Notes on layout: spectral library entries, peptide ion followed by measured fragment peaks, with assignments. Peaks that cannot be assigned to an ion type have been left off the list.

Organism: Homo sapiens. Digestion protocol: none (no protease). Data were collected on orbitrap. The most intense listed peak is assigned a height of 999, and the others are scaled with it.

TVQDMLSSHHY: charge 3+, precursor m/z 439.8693
104.053 <123> [imm M]
110.072 <261> [imm H]
136.076 <85> [imm Y]
173.129 <999> [a2]
182.082 <28> [y1]
201.124 <116> [b2]
216.098 <12> [int. QD-CO]
219.079 <29> [int. DM-CO]
228.135 <17> [int. VQ]
244.093 <142> [int. QD]
247.075 <28> [int. DM]
275.125 <41> [int. HH]
301.129 <38> [y2-H2O]
312.132 <58> [int. SSH]
319.141 <305> [y2]
343.160 <19> [int. VQD]
375.132 <56> [int. QDM]
425.212 <13> [int. LSSH]
444.210 <69> [b4]
449.189 <66> [int. SSHH]
456.201 <69> [y3]
543.235 <71> [y4]
612.253 <18> [y5-H2O]
630.263 <306> [y5]
743.345 <92> [y6]
874.392 <61> [y7]
989.416 <37> [y8]
1099.457 <61> [y9-H2O]
1317.593 <269> [precursor]
Reliability: firm, 99%

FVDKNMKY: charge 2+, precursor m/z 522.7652
84.081 <249> [imm K-NH3]
88.040 <12> [imm D]
104.054 <19> [imm M]
120.081 <999> [imm F]
136.076 <265> [imm Y]
182.082 <215> [y1]
216.134 <18> [int. DK-CO]
219.150 <751> [a2]
244.129 <95> [int. DK]
246.092 <37> [int. NM]
247.144 <122> [b2]
260.143 <29> [int. MK]
310.177 <79> [y2]
358.173 <51> [int. DKN]
362.172 <28> [b3]
374.186 <42> [int. KNM]
441.219 <40> [y3]
449.227 <20> [y7^2]
457.241 <22> [int. VDKN]
489.213 <114> [int. DKNM]
490.274 <14> [b4]
502.280 <35> [int. KNMK]
555.262 <51> [y4]
586.299 <16> [b5-H2O]
587.283 <22> [b5-NH3]
604.311 <66> [b5]
683.355 <93> [y5]
735.353 <54> [b6]
781.355 <29> [y6-NH3]
798.379 <319> [y6]
897.447 <54> [y7]
Reliability: firm, 99%

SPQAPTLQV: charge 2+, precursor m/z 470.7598
70.064 <114> [imm P]
72.081 <419> [imm V]
74.061 <21> [imm T]
84.045 <321> [imm Q-NH3]
86.097 <999> [imm L/I]
101.071 <437> [imm Q]
118.086 <203> [y1]
157.097 <23> [a2]
181.097 <26> [int. PT-H2O]
185.093 <26> [b2]
199.109 <17> [int. PT]
226.119 <113> [int. PQ]
228.134 <164> [y2-H2O]
229.118 <185> [y2-NH3]
242.149 <57> [int. LQ]
246.145 <51> [y2]
270.145 <14> [int. APT]
295.140 <44> [b3-H2O]
297.156 <67> [int. PQA]
313.152 <63> [b3]
341.218 <13> [y3-H2O]
366.179 <35> [b4-H2O]
384.187 <262> [b4]
440.253 <18> [int. PTLQ]
481.246 <10> [b5]
564.278 <298> [b6-H2O]
582.287 <304> [b6]
667.378 <46> [a7]
677.363 <92> [b7-H2O]
695.370 <79> [b7]
Reliability: firm, 99%